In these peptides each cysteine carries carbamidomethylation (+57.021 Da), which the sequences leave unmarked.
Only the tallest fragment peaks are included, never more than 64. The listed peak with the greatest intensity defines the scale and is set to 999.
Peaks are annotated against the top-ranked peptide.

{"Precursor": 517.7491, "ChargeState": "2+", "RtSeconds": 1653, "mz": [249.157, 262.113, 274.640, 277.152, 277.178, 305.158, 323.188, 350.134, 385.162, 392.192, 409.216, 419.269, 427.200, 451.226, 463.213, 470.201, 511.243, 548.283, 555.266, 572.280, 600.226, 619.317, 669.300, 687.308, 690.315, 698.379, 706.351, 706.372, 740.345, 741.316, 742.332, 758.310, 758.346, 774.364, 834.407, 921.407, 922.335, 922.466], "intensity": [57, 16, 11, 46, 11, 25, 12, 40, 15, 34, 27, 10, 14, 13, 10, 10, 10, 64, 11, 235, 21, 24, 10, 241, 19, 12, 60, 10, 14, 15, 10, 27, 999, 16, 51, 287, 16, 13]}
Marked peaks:
409.22,y3
572.28,y4
687.31,y5
758.35,y6
921.41,y7
277.15,b2
463.21,b4
305.16,y2-NH3
392.19,y3-NH3
669.30,y5-H2O
740.35,y6-H2O
741.32,y6-NH3
249.16,a2
350.13,YAD internal
Candidate: IYADYSFR
P(correct): 99%
PTMs: none
Chemical formula: C49H67N11O14
Monoisotopic mass: 1033.4869 Da
Bonds covered: 5 of 7
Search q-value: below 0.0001
Protein match: Creatinine amidohydrolase family protein (CCNA_03693, A0A0H3CFN8)
Protein positions: 126-133
Measured neutral mass: 1033.484 Da

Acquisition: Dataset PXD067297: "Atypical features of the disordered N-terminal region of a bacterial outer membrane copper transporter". Sample from Caulobacter vibrioides NA1000. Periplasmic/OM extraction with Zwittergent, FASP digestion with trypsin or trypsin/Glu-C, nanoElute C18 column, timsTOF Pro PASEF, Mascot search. Sample details: strain: NA1000; medium: PYE. Peptides were generated by digestion with trypsin. Spectra from timsTOF Pro.